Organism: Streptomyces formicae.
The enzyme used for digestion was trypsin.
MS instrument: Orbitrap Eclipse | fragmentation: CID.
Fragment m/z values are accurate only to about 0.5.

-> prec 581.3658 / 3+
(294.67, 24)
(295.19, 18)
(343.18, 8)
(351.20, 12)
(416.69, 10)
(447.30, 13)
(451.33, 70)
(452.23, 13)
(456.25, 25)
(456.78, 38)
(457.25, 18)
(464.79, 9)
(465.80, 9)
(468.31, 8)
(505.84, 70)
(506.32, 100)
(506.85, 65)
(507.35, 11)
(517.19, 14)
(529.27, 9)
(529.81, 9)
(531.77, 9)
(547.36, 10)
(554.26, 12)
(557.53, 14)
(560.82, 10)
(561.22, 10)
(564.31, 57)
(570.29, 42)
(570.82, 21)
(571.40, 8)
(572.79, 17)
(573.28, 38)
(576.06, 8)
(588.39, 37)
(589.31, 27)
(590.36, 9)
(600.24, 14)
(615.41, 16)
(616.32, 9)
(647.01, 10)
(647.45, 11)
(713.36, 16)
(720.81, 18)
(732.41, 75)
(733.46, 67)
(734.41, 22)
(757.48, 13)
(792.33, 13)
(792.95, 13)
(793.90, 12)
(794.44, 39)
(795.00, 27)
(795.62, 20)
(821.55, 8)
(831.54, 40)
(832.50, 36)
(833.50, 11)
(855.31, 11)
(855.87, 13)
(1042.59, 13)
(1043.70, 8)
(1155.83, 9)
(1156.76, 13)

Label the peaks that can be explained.
- 451.33: y(1)+
- 588.39: y(2)+
- 456.78: y(5)++
- 506.32: y(6)++
- 732.41: b(5)+
- 831.54: b(6)+
- 464.79: b(7)++
- 570.29: y(2)-H2O+
- 452.23: y(1)+ iso1

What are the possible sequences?
[TMTpro]-VGGVDVPLIHK[TMTpro] 0.98

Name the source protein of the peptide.
Nucleoside ABC transporter, periplasmic nucleoside-binding protein (KY5_5018, A0A291QET9), residues 170 to 180.

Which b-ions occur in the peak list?
b5, b6 and b7.

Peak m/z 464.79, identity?
For m/z 464.79, the assignment is b(7)++: the first 7 residues (VGGVDVP), charge 2+.